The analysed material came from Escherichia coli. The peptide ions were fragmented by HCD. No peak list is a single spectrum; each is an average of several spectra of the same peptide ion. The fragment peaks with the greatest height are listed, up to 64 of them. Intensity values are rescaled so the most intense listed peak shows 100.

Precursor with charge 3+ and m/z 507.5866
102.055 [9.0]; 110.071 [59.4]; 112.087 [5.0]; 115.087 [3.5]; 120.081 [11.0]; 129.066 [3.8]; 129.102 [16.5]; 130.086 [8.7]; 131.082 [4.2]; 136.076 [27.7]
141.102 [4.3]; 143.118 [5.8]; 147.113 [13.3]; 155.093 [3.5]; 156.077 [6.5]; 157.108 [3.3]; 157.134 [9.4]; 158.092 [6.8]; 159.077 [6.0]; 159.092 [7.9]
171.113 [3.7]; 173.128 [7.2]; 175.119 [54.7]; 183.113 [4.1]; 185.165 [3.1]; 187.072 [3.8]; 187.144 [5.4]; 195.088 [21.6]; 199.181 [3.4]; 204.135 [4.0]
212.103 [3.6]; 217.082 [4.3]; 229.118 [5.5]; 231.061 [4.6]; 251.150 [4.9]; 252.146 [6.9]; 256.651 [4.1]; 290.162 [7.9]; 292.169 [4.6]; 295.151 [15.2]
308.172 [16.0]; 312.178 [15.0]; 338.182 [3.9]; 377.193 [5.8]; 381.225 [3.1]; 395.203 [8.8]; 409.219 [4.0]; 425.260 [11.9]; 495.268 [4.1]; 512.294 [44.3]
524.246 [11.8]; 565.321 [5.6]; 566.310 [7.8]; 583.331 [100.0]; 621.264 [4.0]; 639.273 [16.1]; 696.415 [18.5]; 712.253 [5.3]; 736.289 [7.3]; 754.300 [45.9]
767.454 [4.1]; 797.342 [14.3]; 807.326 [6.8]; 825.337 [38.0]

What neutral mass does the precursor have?
1519.738 Da, obtained as 3 × (m/z − 1.00728).

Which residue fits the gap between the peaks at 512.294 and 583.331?
The spacing comes out at 71.037. That corresponds to alanine (A), residue mass 71.037.

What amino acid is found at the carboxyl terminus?
R, arginine.

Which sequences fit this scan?
HGISEDDAIASIHR (firm, 99%)

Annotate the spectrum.
ion	m/z
imm E	102.055
imm H	110.071
imm R-NH3	112.087
internal AS-CO	131.082
internal GI-CO	143.118
y1-H2O	157.108
y1-NH3	158.092
internal AS	159.077
internal GI	171.113
y1	175.119
internal DA	187.072
b2	195.088
internal SE	217.082
internal DD	231.061
internal IH	251.150
y4++	256.651
b3-H2O	290.162
y5++	292.169
y2-NH3	295.151
b3	308.172
y2	312.178
internal SIH	338.182
b4-H2O	377.193
b4	395.203
internal ASIH	409.219
y3	425.260
y4-NH3	495.268
y4	512.294
b5	524.246
y5-H2O	565.321
y5-NH3	566.310
y5	583.331
b6-H2O	621.264
b6	639.273
y6	696.415
b7-H2O	736.289
b7	754.300
y7	767.454
a8	797.342
b8-H2O	807.326
b8	825.337

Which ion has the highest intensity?
That peak, m/z 583.331, is y5: the last 5 residues (ASIHR), charge 1+.